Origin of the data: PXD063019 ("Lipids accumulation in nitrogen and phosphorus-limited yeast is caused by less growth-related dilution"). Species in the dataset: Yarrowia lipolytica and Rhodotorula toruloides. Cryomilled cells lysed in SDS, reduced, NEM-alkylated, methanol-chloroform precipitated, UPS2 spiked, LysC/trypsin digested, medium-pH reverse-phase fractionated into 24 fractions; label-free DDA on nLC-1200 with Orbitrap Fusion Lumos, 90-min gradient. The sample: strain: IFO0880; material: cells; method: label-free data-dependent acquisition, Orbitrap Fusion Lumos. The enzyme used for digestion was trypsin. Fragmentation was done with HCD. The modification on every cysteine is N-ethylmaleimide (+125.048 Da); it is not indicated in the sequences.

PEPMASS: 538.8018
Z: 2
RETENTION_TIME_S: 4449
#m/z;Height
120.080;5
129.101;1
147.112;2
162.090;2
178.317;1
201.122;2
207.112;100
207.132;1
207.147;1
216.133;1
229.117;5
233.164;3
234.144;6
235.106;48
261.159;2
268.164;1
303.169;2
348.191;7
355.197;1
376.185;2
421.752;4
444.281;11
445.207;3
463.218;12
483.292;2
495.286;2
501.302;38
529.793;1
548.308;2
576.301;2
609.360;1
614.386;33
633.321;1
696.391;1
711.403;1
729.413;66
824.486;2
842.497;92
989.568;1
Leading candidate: SFLDIGPLSK
Estimated confidence: 0.99
Close rivals: none found
Mass error: -2.1 ppm
Intensity explained: 98%
Bonds covered: 8 of 9
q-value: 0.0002
Measured neutral mass: 1075.589 Da
Specificity: one end was not made by the enzyme
Order taken from the database: P7-L8
Fragment annotation: 207.112 (a2) | 842.497 (y8) | 729.413 (y7) | 235.106 (b2) | 501.302 (y5) | 614.386 (y6) | 463.218 (b4) | 444.281 (y4) | 348.191 (b3) | 234.144 (y2) | 120.080 (imm(F)) | 229.117 (int LD) | 421.752 (y8^2) | 445.207 (b4-H2O) | 233.164 (int FL-CO) | 201.122 (int LS) | 824.486 (y8-H2O) | 576.301 (b5) | 147.112 (y1) | 376.185 (int FLD) | 548.308 (a5) | 261.159 (int FL) | 495.286 (y9^2) | 483.292 (y5-H2O) | 711.403 (y7-H2O) | 529.793 (p-H2O^2) | 633.321 (b6) | 989.568 (y9) | 355.197 (int GPLS) | 216.133 (y2-H2O) | 268.164 (int IGP) | 129.101 (y1-H2O)